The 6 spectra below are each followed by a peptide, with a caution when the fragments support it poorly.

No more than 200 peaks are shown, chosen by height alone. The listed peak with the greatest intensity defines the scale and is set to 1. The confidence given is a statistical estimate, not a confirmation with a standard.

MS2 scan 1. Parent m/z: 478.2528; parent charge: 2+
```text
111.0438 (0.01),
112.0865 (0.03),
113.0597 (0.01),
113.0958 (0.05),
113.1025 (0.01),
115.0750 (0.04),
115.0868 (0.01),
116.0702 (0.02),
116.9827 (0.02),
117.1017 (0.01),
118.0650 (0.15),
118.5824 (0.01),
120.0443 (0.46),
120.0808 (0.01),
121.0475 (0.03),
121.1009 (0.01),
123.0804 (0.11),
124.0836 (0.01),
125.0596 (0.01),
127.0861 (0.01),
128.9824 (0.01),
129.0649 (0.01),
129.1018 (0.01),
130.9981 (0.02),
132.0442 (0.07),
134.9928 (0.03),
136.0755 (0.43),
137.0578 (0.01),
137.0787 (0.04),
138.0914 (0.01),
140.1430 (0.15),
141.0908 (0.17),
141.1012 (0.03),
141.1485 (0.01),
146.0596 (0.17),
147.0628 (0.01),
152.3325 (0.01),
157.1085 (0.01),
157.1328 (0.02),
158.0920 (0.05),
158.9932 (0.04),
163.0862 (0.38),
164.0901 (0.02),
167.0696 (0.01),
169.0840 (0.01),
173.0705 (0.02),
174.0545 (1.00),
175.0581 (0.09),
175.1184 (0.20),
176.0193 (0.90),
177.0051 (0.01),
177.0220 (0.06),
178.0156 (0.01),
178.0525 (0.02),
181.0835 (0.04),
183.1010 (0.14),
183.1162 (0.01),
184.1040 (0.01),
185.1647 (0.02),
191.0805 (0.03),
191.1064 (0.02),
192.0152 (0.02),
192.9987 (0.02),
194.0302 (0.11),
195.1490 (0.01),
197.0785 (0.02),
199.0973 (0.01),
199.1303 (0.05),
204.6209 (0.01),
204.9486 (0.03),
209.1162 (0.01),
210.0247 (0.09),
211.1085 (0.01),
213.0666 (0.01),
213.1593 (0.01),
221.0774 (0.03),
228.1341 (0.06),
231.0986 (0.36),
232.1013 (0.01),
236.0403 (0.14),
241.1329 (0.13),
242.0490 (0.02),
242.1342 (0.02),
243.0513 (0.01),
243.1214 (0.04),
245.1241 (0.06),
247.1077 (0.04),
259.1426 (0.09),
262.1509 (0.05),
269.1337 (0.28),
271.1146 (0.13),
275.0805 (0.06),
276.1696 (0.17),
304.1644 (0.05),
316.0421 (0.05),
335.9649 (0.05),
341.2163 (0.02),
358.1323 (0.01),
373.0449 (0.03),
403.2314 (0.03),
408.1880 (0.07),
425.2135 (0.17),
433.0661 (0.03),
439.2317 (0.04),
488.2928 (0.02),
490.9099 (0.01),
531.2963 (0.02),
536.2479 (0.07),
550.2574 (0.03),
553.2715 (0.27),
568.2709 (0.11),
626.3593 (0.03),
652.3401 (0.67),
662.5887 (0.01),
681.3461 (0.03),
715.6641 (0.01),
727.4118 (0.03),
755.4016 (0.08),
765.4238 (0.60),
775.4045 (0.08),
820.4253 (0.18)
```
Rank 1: unknown

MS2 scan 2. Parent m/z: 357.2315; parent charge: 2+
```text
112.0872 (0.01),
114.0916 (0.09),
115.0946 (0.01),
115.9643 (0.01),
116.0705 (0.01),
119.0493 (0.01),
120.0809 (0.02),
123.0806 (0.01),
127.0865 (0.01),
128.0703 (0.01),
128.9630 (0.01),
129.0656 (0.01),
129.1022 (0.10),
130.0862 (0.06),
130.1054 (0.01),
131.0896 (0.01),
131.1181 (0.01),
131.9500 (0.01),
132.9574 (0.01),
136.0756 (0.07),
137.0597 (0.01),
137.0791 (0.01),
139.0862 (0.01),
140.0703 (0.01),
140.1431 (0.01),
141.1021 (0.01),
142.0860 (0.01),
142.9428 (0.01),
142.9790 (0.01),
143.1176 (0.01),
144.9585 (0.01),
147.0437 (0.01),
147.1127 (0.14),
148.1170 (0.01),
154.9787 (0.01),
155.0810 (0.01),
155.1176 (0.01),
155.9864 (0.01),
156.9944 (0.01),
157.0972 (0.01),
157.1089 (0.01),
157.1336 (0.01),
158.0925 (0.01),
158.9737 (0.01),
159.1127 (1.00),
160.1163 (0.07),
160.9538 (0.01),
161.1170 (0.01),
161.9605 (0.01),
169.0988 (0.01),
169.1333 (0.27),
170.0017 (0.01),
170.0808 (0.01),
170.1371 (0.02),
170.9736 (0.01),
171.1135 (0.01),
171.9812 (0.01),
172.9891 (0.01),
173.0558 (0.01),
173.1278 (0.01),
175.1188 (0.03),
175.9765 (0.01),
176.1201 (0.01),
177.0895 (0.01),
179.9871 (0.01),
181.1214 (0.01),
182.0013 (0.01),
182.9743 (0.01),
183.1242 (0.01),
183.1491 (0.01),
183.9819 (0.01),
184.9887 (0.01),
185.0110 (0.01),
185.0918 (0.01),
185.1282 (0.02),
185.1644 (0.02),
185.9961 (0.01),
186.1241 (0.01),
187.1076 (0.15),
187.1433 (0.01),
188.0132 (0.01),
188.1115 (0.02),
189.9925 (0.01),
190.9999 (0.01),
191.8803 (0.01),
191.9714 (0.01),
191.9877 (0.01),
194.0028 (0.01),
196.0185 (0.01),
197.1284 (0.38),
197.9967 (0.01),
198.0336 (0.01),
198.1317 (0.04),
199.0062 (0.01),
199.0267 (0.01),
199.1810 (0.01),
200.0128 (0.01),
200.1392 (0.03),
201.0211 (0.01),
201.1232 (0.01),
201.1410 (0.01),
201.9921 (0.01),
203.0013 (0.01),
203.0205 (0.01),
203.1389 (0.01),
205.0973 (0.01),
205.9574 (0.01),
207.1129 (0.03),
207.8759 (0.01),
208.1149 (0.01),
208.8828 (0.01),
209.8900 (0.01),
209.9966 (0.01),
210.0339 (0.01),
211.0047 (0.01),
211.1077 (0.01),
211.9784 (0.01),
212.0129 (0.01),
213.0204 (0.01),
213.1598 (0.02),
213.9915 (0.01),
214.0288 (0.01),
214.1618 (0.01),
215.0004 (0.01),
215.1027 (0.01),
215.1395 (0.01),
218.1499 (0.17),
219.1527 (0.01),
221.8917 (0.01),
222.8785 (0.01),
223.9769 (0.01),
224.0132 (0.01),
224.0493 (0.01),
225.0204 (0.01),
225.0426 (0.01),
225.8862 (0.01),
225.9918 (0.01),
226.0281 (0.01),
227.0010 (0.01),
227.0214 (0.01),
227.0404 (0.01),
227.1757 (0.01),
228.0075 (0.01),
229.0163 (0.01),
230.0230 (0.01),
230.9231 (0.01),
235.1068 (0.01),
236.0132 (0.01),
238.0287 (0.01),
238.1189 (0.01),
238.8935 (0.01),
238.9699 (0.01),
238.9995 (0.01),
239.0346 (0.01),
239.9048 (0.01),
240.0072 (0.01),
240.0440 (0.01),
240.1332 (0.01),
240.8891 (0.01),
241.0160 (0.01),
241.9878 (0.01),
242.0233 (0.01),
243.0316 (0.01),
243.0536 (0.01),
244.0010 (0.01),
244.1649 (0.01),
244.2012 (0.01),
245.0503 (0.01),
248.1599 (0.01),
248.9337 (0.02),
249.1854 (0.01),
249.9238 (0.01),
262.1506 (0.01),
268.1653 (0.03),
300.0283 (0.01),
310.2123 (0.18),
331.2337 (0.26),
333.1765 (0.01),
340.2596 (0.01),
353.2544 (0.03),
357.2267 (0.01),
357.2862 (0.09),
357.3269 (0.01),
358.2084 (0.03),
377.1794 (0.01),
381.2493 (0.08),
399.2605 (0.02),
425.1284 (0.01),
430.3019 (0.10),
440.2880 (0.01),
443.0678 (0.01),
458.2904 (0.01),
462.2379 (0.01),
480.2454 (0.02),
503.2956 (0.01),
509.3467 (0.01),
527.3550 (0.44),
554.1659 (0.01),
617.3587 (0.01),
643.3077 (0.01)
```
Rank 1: SVPVIAK
Estimated confidence: fairly confident, 90%
Not ruled out: n/a
Fragment ions: 129.1022 is y1-H2O; 130.0862 is y1-NH3; 130.1054 is y1-H2O+i; 131.0896 is y1-NH3+i; 147.1127 is y1; 148.1170 is y1+i; 157.1336 is int. IA-CO; 159.1127 is a2; 160.1163 is a2+i; 169.0988 is b2-H2O; 169.1333 is int. VP-CO; 170.1371 is int. VP-CO+i; 185.1282 is int. IA; 185.1644 is int. VI-CO; 187.1076 is b2; 188.1115 is b2+i; 197.1284 is int. VP; 198.1317 is int. VP+i; 200.1392 is y2-H2O; 201.1232 is y2-NH3; 201.1410 is y2-H2O+i; 213.1598 is int. VI; 214.1618 is int. VI+i; 218.1499 is y2; 219.1527 is y2+i; 310.2123 is int. PVI; 331.2337 is y3; 381.2493 is int. PVIA; 430.3019 is y4; 527.3550 is y5

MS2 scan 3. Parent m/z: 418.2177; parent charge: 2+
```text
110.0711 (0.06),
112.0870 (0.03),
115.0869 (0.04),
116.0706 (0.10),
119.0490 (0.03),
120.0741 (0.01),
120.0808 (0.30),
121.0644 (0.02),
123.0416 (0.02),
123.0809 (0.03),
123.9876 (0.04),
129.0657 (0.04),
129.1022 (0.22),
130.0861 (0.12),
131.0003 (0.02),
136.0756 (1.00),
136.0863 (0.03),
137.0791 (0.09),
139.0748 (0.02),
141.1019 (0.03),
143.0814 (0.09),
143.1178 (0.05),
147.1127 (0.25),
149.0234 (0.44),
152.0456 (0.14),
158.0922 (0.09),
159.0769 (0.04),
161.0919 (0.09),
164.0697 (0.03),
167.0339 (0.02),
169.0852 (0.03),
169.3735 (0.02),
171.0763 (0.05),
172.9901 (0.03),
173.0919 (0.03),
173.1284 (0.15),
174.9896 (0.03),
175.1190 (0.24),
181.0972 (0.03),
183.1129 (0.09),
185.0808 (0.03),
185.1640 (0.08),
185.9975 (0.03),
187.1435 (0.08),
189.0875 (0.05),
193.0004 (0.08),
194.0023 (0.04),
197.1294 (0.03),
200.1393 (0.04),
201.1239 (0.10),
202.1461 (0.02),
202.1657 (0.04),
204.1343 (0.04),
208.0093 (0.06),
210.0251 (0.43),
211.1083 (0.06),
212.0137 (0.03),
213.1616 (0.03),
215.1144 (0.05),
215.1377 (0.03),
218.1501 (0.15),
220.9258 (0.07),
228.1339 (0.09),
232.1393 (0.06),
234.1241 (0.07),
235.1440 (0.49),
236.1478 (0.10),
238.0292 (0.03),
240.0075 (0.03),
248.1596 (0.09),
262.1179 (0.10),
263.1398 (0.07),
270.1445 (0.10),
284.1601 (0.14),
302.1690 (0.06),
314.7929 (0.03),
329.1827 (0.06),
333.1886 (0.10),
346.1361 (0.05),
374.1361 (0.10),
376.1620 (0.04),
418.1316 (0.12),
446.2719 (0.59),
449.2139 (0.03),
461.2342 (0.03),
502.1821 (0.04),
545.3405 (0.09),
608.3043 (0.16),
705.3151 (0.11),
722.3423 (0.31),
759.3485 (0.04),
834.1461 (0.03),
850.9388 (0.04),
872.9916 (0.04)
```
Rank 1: INFNEAK
Estimated confidence: fairly confident, 90%
Not ruled out: n/a
Fragment ions: 120.0808 is immonium F; 129.1022 is y1-H2O; 130.0861 is y1-NH3; 147.1127 is y1; 200.1393 is a2; 201.1239 is y2-NH3; 211.1083 is b2-NH3; 218.1501 is y2; 228.1339 is b2; 329.1827 is y3-H2O; 376.1620 is int. NFN; 461.2342 is y4; 608.3043 is y5; 705.3151 is y6-NH3; 722.3423 is y6

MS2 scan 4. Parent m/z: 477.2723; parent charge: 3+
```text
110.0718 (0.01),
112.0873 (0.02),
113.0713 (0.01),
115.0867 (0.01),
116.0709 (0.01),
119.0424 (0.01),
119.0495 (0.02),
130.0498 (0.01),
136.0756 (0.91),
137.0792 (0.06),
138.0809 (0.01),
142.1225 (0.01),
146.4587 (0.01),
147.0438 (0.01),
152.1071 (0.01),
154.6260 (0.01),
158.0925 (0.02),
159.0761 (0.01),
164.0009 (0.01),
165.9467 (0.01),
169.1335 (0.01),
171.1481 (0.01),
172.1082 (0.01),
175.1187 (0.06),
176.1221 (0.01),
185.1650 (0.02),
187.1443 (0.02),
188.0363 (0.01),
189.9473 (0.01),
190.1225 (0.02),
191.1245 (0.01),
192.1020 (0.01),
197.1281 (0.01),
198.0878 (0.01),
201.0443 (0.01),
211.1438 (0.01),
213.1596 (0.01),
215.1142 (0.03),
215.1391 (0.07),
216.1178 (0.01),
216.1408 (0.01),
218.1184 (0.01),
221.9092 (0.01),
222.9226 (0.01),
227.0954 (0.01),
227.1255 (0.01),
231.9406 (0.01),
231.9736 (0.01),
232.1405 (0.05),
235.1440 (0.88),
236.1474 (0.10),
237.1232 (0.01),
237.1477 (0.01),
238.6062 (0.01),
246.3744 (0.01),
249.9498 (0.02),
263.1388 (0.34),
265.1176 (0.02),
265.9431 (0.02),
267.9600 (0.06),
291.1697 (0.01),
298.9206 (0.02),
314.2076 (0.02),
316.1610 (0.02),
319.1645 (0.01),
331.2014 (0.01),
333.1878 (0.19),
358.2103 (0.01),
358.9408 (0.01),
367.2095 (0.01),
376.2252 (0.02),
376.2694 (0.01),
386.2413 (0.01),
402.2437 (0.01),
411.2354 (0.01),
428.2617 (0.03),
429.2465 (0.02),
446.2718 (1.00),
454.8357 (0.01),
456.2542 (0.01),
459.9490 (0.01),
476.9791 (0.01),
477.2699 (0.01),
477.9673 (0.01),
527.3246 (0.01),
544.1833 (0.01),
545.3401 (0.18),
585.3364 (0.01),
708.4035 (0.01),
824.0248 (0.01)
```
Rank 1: no peptide assigned

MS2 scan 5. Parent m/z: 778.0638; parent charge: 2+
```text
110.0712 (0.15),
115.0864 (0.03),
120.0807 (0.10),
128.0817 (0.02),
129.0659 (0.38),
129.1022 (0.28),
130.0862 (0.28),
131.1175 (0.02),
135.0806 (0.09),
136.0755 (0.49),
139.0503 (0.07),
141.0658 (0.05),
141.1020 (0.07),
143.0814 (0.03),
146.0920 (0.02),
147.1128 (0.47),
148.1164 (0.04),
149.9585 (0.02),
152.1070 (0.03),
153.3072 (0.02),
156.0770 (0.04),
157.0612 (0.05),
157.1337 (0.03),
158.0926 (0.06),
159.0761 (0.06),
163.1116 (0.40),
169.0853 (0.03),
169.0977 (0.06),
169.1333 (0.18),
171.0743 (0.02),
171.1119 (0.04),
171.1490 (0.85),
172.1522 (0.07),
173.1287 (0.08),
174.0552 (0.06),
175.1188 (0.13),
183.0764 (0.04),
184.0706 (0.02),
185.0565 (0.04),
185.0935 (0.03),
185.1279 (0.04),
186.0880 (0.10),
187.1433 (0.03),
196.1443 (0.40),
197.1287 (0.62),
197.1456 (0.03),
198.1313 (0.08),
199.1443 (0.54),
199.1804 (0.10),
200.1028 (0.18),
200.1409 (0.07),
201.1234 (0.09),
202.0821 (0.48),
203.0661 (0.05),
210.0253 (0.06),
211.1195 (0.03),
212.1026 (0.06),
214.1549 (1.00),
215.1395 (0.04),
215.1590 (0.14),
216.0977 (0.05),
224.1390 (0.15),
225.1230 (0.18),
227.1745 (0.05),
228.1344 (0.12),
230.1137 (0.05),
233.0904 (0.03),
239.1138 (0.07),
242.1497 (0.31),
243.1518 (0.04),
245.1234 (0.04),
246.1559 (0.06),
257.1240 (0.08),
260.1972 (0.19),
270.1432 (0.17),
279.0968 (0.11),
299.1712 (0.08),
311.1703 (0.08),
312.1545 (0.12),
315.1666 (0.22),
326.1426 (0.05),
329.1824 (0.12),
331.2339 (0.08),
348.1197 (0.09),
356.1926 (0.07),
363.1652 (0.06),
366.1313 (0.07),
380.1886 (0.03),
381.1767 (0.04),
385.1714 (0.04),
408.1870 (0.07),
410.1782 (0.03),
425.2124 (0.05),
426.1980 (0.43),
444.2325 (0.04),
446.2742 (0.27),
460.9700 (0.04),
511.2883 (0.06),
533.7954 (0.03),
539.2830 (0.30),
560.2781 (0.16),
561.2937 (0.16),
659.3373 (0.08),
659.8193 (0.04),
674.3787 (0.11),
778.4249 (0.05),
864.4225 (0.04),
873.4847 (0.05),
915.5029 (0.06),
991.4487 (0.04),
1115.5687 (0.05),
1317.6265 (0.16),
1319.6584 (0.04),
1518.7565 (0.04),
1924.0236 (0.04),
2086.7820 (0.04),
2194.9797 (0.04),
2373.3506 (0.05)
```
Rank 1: not identified

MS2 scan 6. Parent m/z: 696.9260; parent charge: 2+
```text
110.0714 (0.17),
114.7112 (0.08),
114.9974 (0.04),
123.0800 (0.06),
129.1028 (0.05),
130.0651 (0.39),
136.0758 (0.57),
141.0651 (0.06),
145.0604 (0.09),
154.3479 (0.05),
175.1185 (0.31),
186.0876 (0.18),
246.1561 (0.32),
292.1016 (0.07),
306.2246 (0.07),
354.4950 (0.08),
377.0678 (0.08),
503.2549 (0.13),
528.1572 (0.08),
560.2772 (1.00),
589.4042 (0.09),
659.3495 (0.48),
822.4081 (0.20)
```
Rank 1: unknown

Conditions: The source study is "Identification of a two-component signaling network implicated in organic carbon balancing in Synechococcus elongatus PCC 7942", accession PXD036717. The material is from Synechococcus elongatus PCC 7942 = FACHB-805. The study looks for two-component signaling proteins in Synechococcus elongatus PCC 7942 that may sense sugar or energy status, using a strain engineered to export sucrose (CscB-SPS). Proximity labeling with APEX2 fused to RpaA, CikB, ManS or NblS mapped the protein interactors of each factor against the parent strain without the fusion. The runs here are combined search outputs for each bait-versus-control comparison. enzyme=trypsin. The mass spectrometer was Q Exactive. Processing: isotope clusters collapsed and converted to charge 1; other peaks left as measured.